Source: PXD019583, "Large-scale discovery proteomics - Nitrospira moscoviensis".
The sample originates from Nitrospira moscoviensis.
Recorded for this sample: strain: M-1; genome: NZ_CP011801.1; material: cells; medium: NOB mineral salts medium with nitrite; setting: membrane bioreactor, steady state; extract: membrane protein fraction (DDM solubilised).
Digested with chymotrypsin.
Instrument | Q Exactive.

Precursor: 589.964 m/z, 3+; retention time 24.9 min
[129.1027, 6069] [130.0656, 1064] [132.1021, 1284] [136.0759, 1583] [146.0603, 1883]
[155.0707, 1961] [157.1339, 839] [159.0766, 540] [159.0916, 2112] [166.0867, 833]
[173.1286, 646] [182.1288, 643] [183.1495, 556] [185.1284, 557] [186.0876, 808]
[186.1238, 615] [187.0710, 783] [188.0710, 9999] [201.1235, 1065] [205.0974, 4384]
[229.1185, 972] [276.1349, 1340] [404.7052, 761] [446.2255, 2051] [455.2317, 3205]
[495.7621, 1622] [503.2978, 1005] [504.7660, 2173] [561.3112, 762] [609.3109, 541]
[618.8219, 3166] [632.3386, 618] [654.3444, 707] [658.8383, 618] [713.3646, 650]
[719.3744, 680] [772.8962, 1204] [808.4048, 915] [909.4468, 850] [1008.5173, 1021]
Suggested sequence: HIRSDAQTVLDANAAW (confidence 99%)
Mods: none
Formula: C76H118N24O25
Calculated monoisotopic mass: 1766.8700 Da
Bond coverage: 9 of 15
Source protein: Peptidoglycan-associated lipoprotein (pal, A0A0K2GHI1)
Position in protein: 138-153
Species: Nitrospira moscoviensis
Order taken from the database: H1-D5, A6-Q7, N13-A14
Assigned peaks:
y1: 205.0974
y2: 276.1349
b5: 609.3109
b7: 808.4048
b7²⁺: 404.7052
b8: 909.4468
b8²⁺: 455.2317
b9: 1008.5173
b9²⁺: 504.7660
b10²⁺: 561.3112
b11²⁺: 618.8219
b12²⁺: 654.3444
b8-H2O²⁺: 446.2255
b9-H2O²⁺: 495.7621
DA-CO internal: 159.0766
TV-CO internal: 173.1286
AN internal: 186.0876
DA internal: 187.0710
TV internal: 201.1235
LD internal: 229.1185
Imm-W: 159.0916